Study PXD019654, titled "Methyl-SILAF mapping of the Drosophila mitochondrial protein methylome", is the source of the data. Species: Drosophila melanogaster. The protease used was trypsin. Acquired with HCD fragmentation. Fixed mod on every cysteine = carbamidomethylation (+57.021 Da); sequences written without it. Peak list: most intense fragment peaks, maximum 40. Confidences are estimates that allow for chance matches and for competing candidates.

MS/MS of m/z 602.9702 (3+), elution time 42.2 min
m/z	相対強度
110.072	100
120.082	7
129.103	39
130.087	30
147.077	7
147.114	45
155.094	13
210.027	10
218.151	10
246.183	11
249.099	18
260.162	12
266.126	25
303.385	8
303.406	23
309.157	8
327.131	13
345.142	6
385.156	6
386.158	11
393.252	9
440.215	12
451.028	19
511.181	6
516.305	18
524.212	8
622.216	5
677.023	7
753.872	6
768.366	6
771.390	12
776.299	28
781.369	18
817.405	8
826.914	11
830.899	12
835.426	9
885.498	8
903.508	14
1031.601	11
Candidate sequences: {"HQEEHDKPRQEFVK": "high, 99%"}
Mods: none | Elemental formula: C78H119N25O25 | Matched intensity: 70% | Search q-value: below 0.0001 | Protein match: Levy, isoform A (levy, Q9W1N3) | Observed mass: 1805.889 Da
Fragment matches: 147.114 y1 | 246.183 y2 | 393.252 y3 | 903.508 y7 | 1031.601 y8 | 516.305 y8++ | 771.390 y12++ | 835.426 y13++ | 266.126 b2 | 524.212 b4 | 776.299 b6 | 781.369 b12++ | 830.899 b13++ | 129.103 y1-H2O | 130.087 y1-NH3 | 885.498 y7-H2O | 826.914 y13-NH3++ | 249.099 b2-NH3 | 511.181 internal EEHD | 110.072 imm H | 120.082 imm F